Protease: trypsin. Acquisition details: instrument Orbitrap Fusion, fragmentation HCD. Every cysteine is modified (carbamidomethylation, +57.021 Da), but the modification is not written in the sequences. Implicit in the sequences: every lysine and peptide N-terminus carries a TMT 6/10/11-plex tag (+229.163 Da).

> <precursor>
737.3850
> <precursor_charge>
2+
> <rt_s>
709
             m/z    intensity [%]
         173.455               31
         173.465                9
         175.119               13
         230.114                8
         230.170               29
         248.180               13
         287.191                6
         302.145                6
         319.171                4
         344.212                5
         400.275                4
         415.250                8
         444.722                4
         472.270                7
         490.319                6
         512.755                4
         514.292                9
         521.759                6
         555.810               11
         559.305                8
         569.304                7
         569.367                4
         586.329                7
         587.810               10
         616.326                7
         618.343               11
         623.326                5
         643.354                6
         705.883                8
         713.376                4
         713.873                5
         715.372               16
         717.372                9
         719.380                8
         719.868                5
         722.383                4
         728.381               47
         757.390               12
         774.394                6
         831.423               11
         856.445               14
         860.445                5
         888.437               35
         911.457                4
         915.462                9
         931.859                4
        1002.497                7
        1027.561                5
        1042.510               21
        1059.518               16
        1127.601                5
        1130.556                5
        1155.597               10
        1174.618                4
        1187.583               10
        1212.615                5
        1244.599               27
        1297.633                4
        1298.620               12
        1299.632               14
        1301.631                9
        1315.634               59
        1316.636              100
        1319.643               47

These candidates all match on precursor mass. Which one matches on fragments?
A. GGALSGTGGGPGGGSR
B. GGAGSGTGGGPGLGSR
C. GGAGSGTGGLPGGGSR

Option B, GGAGSGTGGGPGLGSR.

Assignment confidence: 99%
Annotated peaks:
175.119	y1
230.170	whole tag
287.191	b1
302.145	y3-NH3
319.171	y3
344.212	b2
415.250	b3
472.270	b4
559.305	b5
569.304	y6-NH3
586.329	y6
616.326	b6
643.354	y7
717.372	b7
728.381	prec-H2O²⁺
757.390	y9
774.394	b8
831.423	b9
860.445	a10
888.437	b10
915.462	y11
1002.497	y12
1042.510	b12
1059.518	y13
1127.601	a13
1130.556	y14
1155.597	b13
1187.583	y15
1212.615	b14